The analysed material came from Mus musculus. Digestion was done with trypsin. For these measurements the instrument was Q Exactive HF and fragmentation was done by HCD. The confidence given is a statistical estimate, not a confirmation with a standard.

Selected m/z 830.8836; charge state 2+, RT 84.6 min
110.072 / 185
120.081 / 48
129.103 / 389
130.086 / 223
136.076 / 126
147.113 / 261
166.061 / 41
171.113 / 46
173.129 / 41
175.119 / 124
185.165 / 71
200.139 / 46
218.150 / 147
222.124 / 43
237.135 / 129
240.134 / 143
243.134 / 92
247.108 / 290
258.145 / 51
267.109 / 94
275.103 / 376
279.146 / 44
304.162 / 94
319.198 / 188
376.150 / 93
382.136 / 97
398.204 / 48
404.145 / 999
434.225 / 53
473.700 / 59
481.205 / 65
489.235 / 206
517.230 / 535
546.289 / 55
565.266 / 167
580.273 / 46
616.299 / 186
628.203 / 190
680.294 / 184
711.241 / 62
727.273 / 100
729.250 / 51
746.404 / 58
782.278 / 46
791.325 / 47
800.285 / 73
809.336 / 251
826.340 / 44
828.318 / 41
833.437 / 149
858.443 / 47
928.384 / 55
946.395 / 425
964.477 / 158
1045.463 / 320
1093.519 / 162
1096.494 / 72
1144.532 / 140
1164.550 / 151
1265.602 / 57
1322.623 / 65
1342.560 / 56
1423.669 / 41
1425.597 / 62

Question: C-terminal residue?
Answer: K = lysine.

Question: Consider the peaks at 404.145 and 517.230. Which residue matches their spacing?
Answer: A difference of 113.085 is observed; it matches leucine or isoleucine (L/I), residue mass 113.084.

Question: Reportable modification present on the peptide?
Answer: Yes, namely cyclisation to pyroglutamate on the N-terminus.

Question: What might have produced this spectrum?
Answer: [Gln->pyro-Glu]-QYELVVHEDMDTAK
How sure: 0.99

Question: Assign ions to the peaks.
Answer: 110.072 is imm. H, 129.103 is y1-H2O, 130.086 is y1-NH3, 136.076 is imm. Y, 147.113 is y1, 200.139 is y2-H2O, 218.150 is y2, 237.135 is int(VH), 243.134 is int(EL), 247.108 is a2, 267.109 is int(HE), 275.103 is b2, 319.198 is y3, 376.150 is a3, 382.136 is int(HED), 404.145 is b3, 434.225 is y4, 473.700 is y8^2, 481.205 is int(VHED), 489.235 is a4, 517.230 is b4, 565.266 is y5, 616.299 is b5, 680.294 is y6, 791.325 is y7-H2O, 809.336 is y7, 928.384 is y8-H2O, 946.395 is y8, 1045.463 is y9, 1096.494 is b9, 1144.532 is y10, 1342.560 is b11, 1425.597 is b12-H2O

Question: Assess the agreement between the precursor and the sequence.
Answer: From the calculated m/z, 830.8798, an error of +4.6 ppm follows.